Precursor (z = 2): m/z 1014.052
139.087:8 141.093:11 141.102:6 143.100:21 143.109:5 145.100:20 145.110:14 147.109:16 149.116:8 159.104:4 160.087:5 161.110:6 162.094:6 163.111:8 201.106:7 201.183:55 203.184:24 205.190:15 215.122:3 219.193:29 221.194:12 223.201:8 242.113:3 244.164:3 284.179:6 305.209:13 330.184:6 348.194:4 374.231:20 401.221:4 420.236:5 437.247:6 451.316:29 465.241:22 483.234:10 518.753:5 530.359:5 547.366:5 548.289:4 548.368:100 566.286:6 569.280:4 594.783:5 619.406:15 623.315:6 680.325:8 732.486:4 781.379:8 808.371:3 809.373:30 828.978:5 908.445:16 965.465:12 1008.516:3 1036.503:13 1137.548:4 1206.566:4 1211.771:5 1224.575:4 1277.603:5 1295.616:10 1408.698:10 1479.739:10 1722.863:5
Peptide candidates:
  [+304.2054]-C[+57.0215]TGGEVGATSALAPK[+304.2054]: very strong
Mods: an iTRAQ 8-plex tag on the N-terminus, carbamidomethylation on C1 and an iTRAQ 8-plex tag on K15 | Elemental formula: C72[13C]14H147N23[15N]2O28S | Calculated monoisotopic mass: 2026.0978 Da | Share of listed intensity explained: 46% | Bonds covered: 14 of 14 | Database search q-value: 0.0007 | Protein match: Large ribosomal subunit protein uL11 (RPL12, P30050) | Residues: 17-31 | Taxon: Homo sapiens | Measured neutral mass: 2026.089 Da
Ion assignments:
305.209 cleaved tag
437.247 a1
451.316 y1
465.241 b1
530.359 y2-H2O
548.368 y2
566.286 b2
619.406 y3
623.315 b3
680.325 b4
732.486 y4
781.379 a5
809.373 b5
908.445 b6
965.465 b7
1036.503 b8
1137.548 b9
1206.566 b10-H2O
1224.575 b10
1277.603 b11-H2O
1295.616 b11
1408.698 b12
1479.739 b13

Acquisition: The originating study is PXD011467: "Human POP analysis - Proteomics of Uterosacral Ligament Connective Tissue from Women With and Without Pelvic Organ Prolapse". The material is from Homo sapiens. Tissue ground in liquid nitrogen, extracted in SDS/DTT/Tris buffer at 95 °C with sonication, tryptic digestion, iTRAQ labelling, LC-MS/MS on a Q Exactive. The sample was digested using trypsin. Instrument: Q Exactive.